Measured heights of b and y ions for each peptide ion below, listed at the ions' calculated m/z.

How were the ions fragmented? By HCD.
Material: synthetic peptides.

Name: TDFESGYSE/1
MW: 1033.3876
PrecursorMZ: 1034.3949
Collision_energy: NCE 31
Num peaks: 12
148.0604 7 y1
217.0819 64 b2
235.0925 68 y2
364.1503 100 b3
398.1558 16 y3
455.1772 5 y4
493.1929 37 b4
542.2093 15 y5
580.2249 11 b5
637.2464 23 b6
671.2519 6 y6
800.3098 17 b7

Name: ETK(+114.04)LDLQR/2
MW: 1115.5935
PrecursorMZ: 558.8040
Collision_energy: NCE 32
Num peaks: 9
175.1190 22 y1
231.0975 2 b2
303.1775 18 y2
416.2616 41 y3
443.7589 14 y6(2+)
494.2827 7 y7(2+)
531.2885 90 y4
644.3726 100 y5
886.5105 22 y6

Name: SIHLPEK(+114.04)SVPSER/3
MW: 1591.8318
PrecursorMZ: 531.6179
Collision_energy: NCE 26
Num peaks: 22
175.1190 3 y1
201.1234 2 b2
244.6268 14 y4(2+)
294.1610 1 y5(2+)
338.1823 8 b3
339.1845 1 b6(2+)
391.1936 2 y3
451.2664 13 b4
458.7460 3 y7(2+)
460.2534 10 b7(2+)
488.2463 100 y4
503.7694 7 b8(2+)
553.3036 17 b9(2+)
571.7936 8 y9(2+)
587.3148 8 y5
628.3357 5 y10(2+)
674.3468 17 y6
677.3617 6 b6
696.8651 7 y11(2+)
919.4996 3 b7
1006.5316 2 b8
1105.6000 3 b9

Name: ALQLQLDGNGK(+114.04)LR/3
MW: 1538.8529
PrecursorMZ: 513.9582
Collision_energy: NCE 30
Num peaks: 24
175.1190 38 y1
185.1284 80 b2
265.6741 6 y3(2+)
288.2030 54 y2
294.1848 9 y4(2+)
313.1870 70 b3
351.2063 9 y5(2+)
379.7170 15 y6(2+)
426.2711 19 b4
437.2305 18 y7(2+)
493.7725 22 y8(2+)
530.3409 19 y3
554.3297 9 b5
557.8018 20 y9(2+)
587.3624 80 y4
614.3439 29 y10(2+)
678.3731 11 y11(2+)
701.4053 28 y5
758.4268 86 y6
839.4622 1 b8
873.4537 100 y7
986.5378 81 y8
1114.5963 24 y9
1227.6804 2 y10

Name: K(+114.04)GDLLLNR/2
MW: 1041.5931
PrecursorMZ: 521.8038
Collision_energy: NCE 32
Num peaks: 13
175.1190 14 y1
289.1619 27 y2
300.1666 8 b2
402.2459 50 y3
415.1936 12 b3
515.3300 50 y4
528.2776 10 b4
628.4141 46 y5
641.3617 11 b5
743.4410 55 y6
754.4457 6 b6
800.4625 100 y7
868.4887 2 b7